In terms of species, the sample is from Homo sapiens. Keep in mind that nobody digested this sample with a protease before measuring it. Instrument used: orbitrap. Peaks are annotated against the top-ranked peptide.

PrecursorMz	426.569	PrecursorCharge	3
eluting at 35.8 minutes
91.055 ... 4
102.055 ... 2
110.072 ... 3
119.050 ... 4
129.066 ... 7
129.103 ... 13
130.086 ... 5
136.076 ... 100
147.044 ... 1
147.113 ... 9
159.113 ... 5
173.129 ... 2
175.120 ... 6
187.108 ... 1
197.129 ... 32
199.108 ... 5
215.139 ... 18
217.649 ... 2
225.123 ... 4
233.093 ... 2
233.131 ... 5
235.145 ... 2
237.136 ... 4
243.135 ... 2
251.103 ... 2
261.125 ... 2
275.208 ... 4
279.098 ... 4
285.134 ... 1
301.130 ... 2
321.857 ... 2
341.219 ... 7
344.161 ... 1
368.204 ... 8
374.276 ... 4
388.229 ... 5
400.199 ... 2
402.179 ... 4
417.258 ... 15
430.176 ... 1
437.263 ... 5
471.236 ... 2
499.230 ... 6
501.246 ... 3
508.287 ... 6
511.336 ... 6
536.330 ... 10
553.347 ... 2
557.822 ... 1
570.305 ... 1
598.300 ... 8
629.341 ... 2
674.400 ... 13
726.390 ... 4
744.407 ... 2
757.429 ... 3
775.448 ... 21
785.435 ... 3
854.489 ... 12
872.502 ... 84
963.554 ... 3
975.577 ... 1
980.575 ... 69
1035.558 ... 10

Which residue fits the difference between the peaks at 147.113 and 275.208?
The distance between the peaks is 128.095, which fits the residue mass of lysine (K), 128.095.

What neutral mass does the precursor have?
It is 1276.685 Da, since (m/z − 1.00728) × 3 gives that value.

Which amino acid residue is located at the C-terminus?
Lysine, i.e. K.

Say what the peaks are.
{"136.08": "Imm-Y", "872.50": "y7", "775.45": "y6", "215.14": "a2", "129.10": "y1-H2O", "674.40": "y5", "854.49": "y7-H2O", "1035.56": "y8", "147.11": "y1", "598.30": "internal PTYHV", "511.34": "y4", "499.23": "internal PTYH", "388.23": "y6²⁺", "130.09": "y1-NH3", "199.11": "internal PT", "233.13": "internal YP-CO", "275.21": "y2", "237.14": "internal HV", "726.39": "internal PTYHVK", "402.18": "internal TYH", "225.12": "b2-H2O", "374.28": "y3", "501.25": "internal TYHV", "110.07": "Imm-H", "102.06": "a1", "243.14": "b2", "400.20": "internal YHV", "301.13": "internal YH", "261.13": "internal YP"}

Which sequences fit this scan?
EIYPTYHVKK
Match probability: 99%

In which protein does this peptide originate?
A-kinase anchor protein 6 (AKAP6, Q13023), residues 679 to 688.

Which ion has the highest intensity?
m/z 136.076 is assigned as Imm-Y, that is, the immonium ion of tyrosine.

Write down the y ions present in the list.
y1, y2, y3, y4, y5, y6, y7 and y8.

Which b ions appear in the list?
b2.